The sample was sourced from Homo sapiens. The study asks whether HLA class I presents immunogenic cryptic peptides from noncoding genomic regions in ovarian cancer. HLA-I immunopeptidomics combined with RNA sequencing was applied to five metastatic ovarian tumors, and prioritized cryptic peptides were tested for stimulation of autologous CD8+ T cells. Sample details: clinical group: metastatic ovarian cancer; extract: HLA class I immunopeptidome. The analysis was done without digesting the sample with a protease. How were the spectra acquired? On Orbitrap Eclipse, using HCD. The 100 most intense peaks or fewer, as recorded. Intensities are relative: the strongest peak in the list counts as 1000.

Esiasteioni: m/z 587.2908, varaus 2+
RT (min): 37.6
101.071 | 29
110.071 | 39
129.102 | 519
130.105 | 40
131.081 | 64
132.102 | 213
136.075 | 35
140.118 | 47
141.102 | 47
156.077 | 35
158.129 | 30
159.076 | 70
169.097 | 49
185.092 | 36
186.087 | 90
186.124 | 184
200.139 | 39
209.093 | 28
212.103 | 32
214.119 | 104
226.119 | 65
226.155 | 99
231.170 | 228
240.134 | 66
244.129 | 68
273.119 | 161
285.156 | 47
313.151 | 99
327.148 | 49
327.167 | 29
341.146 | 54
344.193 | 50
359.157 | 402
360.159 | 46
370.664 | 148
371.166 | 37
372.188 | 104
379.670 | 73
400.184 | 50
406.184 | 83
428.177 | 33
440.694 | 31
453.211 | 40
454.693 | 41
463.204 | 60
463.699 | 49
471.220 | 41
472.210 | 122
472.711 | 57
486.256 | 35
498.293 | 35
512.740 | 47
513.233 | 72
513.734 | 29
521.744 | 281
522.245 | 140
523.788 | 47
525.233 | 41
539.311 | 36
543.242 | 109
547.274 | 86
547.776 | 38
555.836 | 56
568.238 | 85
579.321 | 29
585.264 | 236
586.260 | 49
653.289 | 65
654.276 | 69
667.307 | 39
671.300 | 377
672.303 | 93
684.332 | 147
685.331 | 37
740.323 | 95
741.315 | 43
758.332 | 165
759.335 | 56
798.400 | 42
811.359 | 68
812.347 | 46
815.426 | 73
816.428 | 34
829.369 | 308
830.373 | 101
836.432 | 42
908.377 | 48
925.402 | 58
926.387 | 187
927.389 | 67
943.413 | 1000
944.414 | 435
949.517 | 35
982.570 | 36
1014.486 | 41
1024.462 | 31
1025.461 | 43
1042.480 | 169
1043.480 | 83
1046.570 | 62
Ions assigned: {"132.102": "y1 +L", "231.170": "y2 +V", "815.426": "y8", "244.129": "b2 +KD", "359.157": "b3 +D", "543.242": "b5 +PS", "671.300": "b6 +Q", "758.332": "b7 +S", "379.670": "b7(2+)", "829.369": "b8 +A", "943.413": "b9 +N", "472.210": "b9(2+)", "1042.480": "b10 +V", "521.744": "b10(2+)", "486.256": "y5-17", "798.400": "y8-17", "226.119": "b2-18", "341.146": "b3-18", "525.233": "b5-18", "653.289": "b6-18", "654.276": "b6-17", "327.148": "b6-18(2+)", "740.323": "b7-18", "370.664": "b7-18(2+)", "811.359": "b8-18", "812.347": "b8-17", "406.184": "b8-18(2+)", "925.402": "b9-18", "926.387": "b9-17", "463.204": "b9-18(2+)", "463.699": "b9-17(2+)", "1024.462": "b10-18", "1025.461": "b10-17", "512.740": "b10-18(2+)", "513.233": "b10-17(2+)", "1014.486": "a10", "131.081": "internal-SA-28", "159.076": "internal-SA", "185.092": "internal-PS", "186.087": "internal-AN", "186.124": "internal-NV-28", "214.119": "internal-NV", "273.119": "internal-SAN", "285.156": "internal-ANV", "313.151": "internal-PSQ", "372.188": "internal-SANV", "400.184": "internal-PSQS", "428.177": "internal-DPSQ", "471.220": "internal-PSQSA", "585.264": "internal-PSQSAN", "101.071": "imm Q", "360.159": "b3 isotope", "371.166": "b7-18(2+) isotope", "472.711": "b9(2+) isotope", "513.734": "b10-17(2+) isotope", "522.245": "b10(2+) isotope", "672.303": "b6 isotope", "759.335": "b7 isotope", "816.428": "y8 isotope", "830.373": "b8 isotope", "927.389": "b9-17 isotope", "944.414": "b9 isotope", "1043.480": "b10 isotope"}
Top candidate: KDDPSQSANVL - 0.99
Mods: none | Chemical formula: C48H80N14O20 | Calculated monoisotopic mass: 1172.5673 Da | Matched intensity: 77% | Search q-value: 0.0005 | Source protein: Immunoglobulin G-binding protein A (spa, P38507) | Position in protein: 69-79 | Neutral mass: 1172.567 Da